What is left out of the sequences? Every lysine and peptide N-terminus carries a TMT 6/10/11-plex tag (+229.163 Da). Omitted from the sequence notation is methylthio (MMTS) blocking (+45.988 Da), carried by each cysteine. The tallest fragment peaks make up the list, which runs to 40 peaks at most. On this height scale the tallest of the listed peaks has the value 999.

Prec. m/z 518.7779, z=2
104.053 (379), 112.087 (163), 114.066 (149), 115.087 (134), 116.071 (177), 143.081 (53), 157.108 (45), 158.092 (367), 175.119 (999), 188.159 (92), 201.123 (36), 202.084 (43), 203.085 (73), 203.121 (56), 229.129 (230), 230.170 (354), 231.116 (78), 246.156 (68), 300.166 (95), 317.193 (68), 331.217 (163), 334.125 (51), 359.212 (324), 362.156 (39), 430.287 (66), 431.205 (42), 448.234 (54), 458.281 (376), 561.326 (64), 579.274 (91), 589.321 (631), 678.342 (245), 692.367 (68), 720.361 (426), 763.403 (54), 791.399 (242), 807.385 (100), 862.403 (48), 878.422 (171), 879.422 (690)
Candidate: EVMMAAR
Reliability: almost certain, 99%
Lower-ranked matches: none in contention
Theoretical neutral mass: 1035.5408 Da; Matched intensity: 80%; Bonds covered: 6 of 6; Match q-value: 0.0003; Protein match: Cytochrome c oxidase subunit 5B, mitochondrial (COX5B, G1TCZ0); Position in protein: 50-56; Precursor neutral mass: 1035.541 Da; Residues the ladder does not order: none
Peak identities:
  175.119 y1
  246.156 y2
  317.193 y3
  448.234 y4
  579.274 y5
  678.342 y6
  359.212 b1
  458.281 b2
  589.321 b3
  720.361 b4
  791.399 b5
  157.108 y1-H2O
  158.092 y1-NH3
  229.129 y2-NH3
  300.166 y3-NH3
  431.205 y4-NH3
  331.217 a1
  430.287 a2
  561.326 a3
  692.367 a4
  763.403 a5
  115.087 internal AA-CO
  143.081 internal AA
  203.085 internal MA
  203.121 internal VM-CO
  231.116 internal VM
  334.125 internal MMA
  362.156 internal VMM
  104.053 imm. M
  112.087 imm. R-NH3
  230.170 tag ion

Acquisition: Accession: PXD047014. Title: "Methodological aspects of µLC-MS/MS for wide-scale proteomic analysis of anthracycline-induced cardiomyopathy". In terms of species, the sample is from Oryctolagus cuniculus. Proteolysis was carried out with trypsin. Instrument: Q Exactive (fragmentation by HCD).